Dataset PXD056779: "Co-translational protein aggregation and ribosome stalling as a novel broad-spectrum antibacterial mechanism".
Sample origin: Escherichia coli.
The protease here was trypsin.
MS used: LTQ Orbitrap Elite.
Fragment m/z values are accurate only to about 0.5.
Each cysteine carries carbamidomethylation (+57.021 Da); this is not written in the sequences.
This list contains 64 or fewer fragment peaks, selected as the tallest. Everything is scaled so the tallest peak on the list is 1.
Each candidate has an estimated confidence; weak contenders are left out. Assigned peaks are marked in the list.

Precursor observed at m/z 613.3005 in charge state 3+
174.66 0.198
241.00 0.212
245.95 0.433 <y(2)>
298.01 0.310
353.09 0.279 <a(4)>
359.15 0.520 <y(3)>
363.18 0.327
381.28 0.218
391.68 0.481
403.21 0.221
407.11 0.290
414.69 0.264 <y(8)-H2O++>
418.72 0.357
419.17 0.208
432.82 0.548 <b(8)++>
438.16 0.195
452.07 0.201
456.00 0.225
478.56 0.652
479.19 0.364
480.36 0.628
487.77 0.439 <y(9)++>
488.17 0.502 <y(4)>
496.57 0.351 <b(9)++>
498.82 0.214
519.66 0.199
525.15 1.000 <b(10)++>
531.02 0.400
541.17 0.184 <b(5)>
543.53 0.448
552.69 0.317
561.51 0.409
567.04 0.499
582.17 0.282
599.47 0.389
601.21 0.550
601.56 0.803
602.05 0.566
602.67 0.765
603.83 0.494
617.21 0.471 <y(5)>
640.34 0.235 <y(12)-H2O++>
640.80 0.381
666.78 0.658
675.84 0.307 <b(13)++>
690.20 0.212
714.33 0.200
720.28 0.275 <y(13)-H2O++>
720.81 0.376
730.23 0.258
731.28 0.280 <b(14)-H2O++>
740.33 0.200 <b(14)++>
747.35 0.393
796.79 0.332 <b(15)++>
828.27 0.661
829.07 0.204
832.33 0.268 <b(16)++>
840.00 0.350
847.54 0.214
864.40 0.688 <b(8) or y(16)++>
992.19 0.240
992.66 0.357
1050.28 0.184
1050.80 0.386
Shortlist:
1. (pyro)-QVGLCHSVQGTAEELAR - secure
Mods: cyclisation to pyroglutamate on the N-terminus
Calculated monoisotopic mass: 1836.8788 Da
Bonds covered: 9 of 16
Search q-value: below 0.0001
Protein match: Alpha-galactosidase (melA, P06720)
Protein positions: 169-185
Protein's organism: Escherichia coli
Neutral mass: 1836.880 Da
Order taken from the database: Q1-C5, H6-V8, T11-A12